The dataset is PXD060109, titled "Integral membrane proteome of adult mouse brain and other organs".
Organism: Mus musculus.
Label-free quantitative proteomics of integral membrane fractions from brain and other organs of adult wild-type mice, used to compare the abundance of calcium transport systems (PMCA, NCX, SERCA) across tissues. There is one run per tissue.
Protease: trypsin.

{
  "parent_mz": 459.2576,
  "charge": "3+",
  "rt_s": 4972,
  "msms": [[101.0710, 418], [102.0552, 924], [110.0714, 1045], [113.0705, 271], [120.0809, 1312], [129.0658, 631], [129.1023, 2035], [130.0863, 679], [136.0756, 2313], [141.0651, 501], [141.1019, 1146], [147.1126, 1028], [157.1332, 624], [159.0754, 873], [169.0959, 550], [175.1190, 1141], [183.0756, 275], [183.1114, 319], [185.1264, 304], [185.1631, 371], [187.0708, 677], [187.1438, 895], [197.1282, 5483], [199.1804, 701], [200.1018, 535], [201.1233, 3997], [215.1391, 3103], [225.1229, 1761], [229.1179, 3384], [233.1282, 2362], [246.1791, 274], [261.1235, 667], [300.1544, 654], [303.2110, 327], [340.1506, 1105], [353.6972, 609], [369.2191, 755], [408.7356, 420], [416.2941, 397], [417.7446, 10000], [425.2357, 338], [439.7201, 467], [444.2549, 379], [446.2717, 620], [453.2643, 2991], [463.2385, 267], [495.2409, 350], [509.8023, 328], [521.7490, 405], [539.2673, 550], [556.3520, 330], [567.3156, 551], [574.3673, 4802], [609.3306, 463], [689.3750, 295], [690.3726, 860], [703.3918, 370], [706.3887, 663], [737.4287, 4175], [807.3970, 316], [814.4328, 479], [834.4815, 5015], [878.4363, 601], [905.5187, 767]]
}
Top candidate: ELDLAPYGTLRK
Chance of being right: 0.99
Modifications: none
Chemical formula: C62H102N16O19
Calculated monoisotopic mass: 1374.7507 Da
Explained intensity: 73%
From protein: Synaptotagmin-12 (Syt12, Q920N7)
Organism: Mus musculus
Measured neutral mass: 1374.751 Da
Order not shown by the fragments: E1-L2, G8-T9
Assignments: 102.0552 [a1], 129.1023 [y1-H2O], 130.0863 [y1-NH3], 136.0756 [immonium Y], 141.0651 [internal GT-H2O], 141.1019 [internal AP-CO], 147.1126 [y1], 157.1332 [internal LA-CO], 159.0754 [internal GT], 169.0959 [internal AP], 185.1264 [internal LA], 201.1233 [internal LD-CO], 215.1391 [a2], 225.1229 [b2-H2O], 229.1179 [internal LD], 233.1282 [internal PY-CO], 261.1235 [internal PY], 300.1544 [internal DLA], 303.2110 [y2], 340.1506 [b3-H2O], 369.2191 [y6²⁺], 408.7356 [y7-H2O²⁺], 416.2941 [y3], 417.7446 [y7²⁺], 444.2549 [y8-H2O²⁺], 453.2643 [y8²⁺], 509.8023 [y9²⁺], 556.3520 [y5-H2O], 567.3156 [y10²⁺], 574.3673 [y5], 737.4287 [y6], 834.4815 [y7], 905.5187 [y8]